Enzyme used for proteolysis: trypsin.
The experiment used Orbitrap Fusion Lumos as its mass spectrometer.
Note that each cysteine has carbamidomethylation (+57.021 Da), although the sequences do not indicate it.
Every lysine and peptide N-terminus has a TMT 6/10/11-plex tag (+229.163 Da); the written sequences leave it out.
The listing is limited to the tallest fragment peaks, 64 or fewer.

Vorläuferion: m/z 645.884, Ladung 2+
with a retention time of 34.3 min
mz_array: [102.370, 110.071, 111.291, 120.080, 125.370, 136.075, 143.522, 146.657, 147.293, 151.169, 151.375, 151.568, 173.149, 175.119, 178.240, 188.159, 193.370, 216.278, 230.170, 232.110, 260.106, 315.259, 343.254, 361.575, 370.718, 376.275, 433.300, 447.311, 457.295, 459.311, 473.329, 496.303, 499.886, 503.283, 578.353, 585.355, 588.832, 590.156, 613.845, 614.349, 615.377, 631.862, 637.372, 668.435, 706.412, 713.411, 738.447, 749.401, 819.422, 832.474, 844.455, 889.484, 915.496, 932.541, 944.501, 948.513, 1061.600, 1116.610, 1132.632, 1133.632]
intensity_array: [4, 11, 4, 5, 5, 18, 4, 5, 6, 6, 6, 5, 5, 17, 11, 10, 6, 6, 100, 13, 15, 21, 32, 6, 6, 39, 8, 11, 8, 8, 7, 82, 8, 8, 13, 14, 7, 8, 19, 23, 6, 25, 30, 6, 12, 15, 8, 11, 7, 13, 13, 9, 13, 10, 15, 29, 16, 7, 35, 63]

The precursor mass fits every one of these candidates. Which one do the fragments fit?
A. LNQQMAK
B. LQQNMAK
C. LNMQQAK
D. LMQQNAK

Choice A, LNQQMAK.

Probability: 99%
Fragment assignments: [(230.170, "cleaved tag"), (315.259, "a1"), (343.254, "b1"), (376.275, "y1"), (447.311, "y2"), (457.295, "b2"), (578.353, "y3"), (585.355, "b3"), (637.372, "p-NH3²⁺"), (706.412, "y4"), (713.411, "b4"), (844.455, "b5"), (915.496, "b6"), (948.513, "y6")]